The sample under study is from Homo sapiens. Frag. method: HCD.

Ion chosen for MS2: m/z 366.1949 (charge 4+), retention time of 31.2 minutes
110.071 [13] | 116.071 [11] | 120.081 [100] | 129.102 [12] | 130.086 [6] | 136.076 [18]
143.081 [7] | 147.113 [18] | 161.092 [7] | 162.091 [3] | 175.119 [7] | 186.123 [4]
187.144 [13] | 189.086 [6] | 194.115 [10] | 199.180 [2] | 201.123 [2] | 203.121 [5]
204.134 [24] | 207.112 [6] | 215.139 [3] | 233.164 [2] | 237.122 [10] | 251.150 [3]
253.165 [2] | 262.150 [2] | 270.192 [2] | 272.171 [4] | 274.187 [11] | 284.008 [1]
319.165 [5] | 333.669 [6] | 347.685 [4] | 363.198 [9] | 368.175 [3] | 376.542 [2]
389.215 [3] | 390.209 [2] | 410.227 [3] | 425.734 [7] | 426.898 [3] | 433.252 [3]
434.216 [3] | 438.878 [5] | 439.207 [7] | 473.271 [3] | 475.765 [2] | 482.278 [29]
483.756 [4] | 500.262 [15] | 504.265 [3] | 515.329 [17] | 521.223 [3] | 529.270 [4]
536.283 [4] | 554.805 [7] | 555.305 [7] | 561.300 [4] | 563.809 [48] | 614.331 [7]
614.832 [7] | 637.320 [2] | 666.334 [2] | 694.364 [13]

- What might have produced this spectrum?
  FSTYLRPPHTSR
Est. probability: 99%

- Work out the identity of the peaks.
  m/z 175.119: y(1)
m/z 262.150: y(2)
m/z 363.198: y(3)
m/z 500.262: y(4)
m/z 694.364: y(6)
m/z 347.685: y(6)++
m/z 425.734: y(7)++
m/z 482.278: y(8)++
m/z 563.809: y(9)++
m/z 614.331: y(10)++
m/z 473.271: y(8)-H2O++
m/z 554.805: y(9)-H2O++
m/z 207.112: a(2)
m/z 161.092: ST-CO internal
m/z 189.086: ST internal
m/z 270.192: LR internal
m/z 433.252: YLR internal
m/z 110.071: immonium H
m/z 120.081: immonium F
m/z 136.076: immonium Y
m/z 555.305: y(9)-H2O++ M+1
m/z 614.832: y(10)++ M+1

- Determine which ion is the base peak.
  Ion: immonium F. m/z: 120.081. Corresponds to the immonium ion of phenylalanine.

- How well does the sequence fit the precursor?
  Taking 366.1954 as the calculated m/z, the error equals -1.3 ppm.

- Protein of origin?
  Lysophospholipid acyltransferase LPCAT4 (LPCAT4, Q643R3), residues 483 to 494.

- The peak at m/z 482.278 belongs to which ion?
  Assignment for m/z 482.278: y(8)++, i.e. the last 8 residues (LRPPHTSR), charge 2+.